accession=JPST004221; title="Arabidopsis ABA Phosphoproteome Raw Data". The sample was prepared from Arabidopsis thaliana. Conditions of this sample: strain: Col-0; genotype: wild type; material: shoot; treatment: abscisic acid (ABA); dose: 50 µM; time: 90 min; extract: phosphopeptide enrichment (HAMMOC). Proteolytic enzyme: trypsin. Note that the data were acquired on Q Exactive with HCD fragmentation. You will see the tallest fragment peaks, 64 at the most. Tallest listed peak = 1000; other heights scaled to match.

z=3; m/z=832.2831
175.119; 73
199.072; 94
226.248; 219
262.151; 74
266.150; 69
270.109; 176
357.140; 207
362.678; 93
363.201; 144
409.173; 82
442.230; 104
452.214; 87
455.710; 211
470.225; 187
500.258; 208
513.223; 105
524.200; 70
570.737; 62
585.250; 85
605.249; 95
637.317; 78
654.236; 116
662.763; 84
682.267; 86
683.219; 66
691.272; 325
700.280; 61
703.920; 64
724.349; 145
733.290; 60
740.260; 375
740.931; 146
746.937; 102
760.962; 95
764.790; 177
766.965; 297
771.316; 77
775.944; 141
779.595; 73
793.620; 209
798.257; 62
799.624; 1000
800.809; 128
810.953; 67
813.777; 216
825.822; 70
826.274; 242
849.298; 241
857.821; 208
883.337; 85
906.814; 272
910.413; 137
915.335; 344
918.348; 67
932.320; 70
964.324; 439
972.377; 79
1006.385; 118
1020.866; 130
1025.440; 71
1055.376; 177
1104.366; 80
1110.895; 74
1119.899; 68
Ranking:
1. ASES[Phospho]LDDAM[Oxidation]GDS[Phospho]DDGESHHTSR, probability 0.98
Formula: C88H137N29O50P2S
Theoretical neutral mass: 2493.8265 Da
Error: +0.4 ppm
Matched intensity: 74%
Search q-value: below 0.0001
Residues whose order the peaks leave open: A1-S2, G10-D11, G15-E16
Peak annotations: 175.119 = y1; 262.151 = y2; 270.109 = b3-H2O; 357.140 = b4-H3PO4; 362.678 = y6²⁺; 363.201 = y3; 455.710 = y8²⁺; 470.225 = b5-H3PO4; 500.258 = y4; 513.223 = y9²⁺; 570.737 = y10²⁺; 585.250 = b6-H3PO4; 605.249 = y11-H3PO4²⁺; 637.317 = y5; 654.236 = y11²⁺; 662.763 = y12-H3PO4²⁺; 691.272 = y13-H3PO4²⁺; 700.280 = b7-H3PO4; 724.349 = y6; 740.260 = y13²⁺; 764.790 = y14-H3PO4²⁺; 771.316 = b8-H3PO4; 779.595 = y20³⁺; 798.257 = b7; 799.624 = p-H3PO4³⁺; 810.953 = p-CH4SO³⁺; 813.777 = y14²⁺; 826.274 = p-H2O³⁺; 849.298 = y15²⁺; 857.821 = y16-H3PO4²⁺; 906.814 = y16²⁺; 910.413 = y8; 915.335 = y17-H3PO4²⁺; 918.348 = b9-H3PO4; 932.320 = y17-CH4SO²⁺; 964.324 = y17²⁺; 1020.866 = y18²⁺; 1025.440 = y9; 1055.376 = y19-H3PO4²⁺; 1104.366 = y19²⁺; 1119.899 = y20-H3PO4²⁺